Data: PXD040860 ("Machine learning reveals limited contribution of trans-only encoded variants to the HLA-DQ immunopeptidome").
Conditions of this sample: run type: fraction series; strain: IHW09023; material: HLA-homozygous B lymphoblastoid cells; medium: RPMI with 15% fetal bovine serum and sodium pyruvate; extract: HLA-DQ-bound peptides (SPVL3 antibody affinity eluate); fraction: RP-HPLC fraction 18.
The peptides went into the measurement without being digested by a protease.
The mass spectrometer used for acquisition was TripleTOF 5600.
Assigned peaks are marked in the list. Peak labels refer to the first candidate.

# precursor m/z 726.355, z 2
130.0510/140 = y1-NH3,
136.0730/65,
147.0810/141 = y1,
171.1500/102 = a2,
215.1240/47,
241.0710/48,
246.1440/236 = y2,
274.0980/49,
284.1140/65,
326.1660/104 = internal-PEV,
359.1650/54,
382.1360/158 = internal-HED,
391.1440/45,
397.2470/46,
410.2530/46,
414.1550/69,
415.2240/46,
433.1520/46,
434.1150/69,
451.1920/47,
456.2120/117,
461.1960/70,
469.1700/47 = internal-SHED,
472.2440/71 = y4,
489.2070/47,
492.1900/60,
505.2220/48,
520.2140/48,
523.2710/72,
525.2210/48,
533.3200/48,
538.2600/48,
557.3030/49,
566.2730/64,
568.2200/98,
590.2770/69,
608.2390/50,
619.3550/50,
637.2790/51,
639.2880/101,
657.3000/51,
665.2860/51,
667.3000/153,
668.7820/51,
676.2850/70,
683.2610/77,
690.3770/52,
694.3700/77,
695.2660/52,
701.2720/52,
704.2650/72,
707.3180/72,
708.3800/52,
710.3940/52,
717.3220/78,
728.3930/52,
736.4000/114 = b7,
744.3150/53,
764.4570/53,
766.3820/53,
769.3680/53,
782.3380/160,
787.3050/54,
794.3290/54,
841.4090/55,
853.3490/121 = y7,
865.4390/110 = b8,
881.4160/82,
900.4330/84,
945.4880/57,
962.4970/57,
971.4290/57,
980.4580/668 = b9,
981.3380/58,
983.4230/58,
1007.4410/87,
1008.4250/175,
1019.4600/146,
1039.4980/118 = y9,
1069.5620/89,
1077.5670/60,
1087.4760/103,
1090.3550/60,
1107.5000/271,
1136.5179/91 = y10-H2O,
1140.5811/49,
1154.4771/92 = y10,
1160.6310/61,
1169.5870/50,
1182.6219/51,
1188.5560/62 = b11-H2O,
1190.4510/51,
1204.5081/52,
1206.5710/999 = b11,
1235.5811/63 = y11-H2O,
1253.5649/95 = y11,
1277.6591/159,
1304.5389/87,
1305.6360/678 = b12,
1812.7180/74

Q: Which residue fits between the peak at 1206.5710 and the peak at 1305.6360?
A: gap=99.0650; residue=valine (V); residue mass=99.0684

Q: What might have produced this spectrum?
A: {"VVVDVSHEDPEVQ": "confident"}

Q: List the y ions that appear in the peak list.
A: y1, y2, y4, y7, y9, y10 and y11.

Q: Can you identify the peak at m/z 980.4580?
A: m/z 980.4580 is assigned as b9, that is, the first 9 residues (VVVDVSHED), charge 1+.

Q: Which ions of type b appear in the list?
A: b7, b8, b9, b11 and b12.

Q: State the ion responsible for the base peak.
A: At m/z 1206.5710: b11, corresponding to the first 11 residues (VVVDVSHEDPE), charge 1+.